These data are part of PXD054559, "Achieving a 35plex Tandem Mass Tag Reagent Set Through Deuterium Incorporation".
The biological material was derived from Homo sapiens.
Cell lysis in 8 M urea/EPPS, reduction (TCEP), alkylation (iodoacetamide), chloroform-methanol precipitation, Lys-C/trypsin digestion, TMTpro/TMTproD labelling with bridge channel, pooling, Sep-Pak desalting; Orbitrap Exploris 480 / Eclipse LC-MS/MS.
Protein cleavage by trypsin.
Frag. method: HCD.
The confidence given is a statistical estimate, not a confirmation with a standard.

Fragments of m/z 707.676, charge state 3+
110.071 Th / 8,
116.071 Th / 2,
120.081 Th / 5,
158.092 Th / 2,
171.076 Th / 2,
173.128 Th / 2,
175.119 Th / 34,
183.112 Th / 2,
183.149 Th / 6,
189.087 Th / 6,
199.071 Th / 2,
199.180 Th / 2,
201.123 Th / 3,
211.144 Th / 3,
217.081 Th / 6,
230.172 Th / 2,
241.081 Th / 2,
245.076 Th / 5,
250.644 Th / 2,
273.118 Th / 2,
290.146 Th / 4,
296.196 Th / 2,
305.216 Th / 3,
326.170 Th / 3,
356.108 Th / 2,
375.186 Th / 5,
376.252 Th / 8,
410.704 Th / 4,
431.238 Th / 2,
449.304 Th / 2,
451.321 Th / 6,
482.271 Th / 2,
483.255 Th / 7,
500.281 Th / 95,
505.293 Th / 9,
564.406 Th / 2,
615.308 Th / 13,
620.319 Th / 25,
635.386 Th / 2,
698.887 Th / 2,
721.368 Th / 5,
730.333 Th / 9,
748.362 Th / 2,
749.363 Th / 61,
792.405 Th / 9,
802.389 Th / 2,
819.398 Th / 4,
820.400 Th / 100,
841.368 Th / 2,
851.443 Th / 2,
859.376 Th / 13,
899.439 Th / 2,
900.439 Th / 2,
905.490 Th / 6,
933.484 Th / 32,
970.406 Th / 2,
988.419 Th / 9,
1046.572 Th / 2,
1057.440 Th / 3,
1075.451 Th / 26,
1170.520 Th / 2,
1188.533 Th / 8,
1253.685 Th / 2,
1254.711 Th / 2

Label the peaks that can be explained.
158.09  y1-NH3
173.13  int. LS-CO
175.12  y1
183.11  int. LS-H2O
183.15  int. PI-CO
189.09  int. SE-CO
199.07  int. SE-H2O
201.12  int. LS
211.14  int. PI
217.08  int. SE
245.08  int. ED
250.64  y4²⁺
273.12  y2-NH3
290.15  y2
305.22  intact tag
326.17  int. DPI
376.25  b1
482.27  y4-H2O
483.26  y4-NH3
500.28  y4
505.29  b2
615.31  y5
620.32  b3
721.37  a4
730.33  y6
749.36  b4
792.41  a5
802.39  b5-H2O
820.40  b5
841.37  y7-H2O
859.38  y7
905.49  a6
933.48  b6
970.41  y8-H2O
988.42  y8
1046.57  b7
1057.44  y9-H2O
1075.45  y9
1170.52  y10-H2O
1188.53  y10

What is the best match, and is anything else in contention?
[+304.2071]-AEDEALLSEEDDPIDR
Match probability: 0.99
Could also be: none

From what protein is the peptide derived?
Neurogenic locus notch homolog protein 2 (NOTCH2, Q04721), residues 1771 to 1786.

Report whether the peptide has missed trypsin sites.
None present.